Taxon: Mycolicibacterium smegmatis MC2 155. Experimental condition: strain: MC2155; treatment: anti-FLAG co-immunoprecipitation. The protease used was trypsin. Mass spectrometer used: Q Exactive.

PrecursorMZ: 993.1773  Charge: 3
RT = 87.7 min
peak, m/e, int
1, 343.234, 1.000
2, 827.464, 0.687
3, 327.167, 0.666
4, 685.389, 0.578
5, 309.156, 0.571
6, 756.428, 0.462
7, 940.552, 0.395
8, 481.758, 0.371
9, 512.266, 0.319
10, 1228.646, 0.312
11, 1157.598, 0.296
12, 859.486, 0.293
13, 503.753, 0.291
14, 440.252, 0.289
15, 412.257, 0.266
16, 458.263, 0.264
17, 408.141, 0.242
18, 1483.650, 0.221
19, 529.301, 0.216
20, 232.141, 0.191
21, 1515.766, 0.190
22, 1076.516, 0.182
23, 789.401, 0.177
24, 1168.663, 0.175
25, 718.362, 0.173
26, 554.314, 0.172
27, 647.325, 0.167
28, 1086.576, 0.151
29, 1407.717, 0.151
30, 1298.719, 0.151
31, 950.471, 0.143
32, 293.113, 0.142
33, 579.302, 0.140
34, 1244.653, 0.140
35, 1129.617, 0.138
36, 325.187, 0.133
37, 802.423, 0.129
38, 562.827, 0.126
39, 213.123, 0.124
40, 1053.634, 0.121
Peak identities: -
Suggested sequence: no reliable match
Precursor neutral mass: 2976.510 Da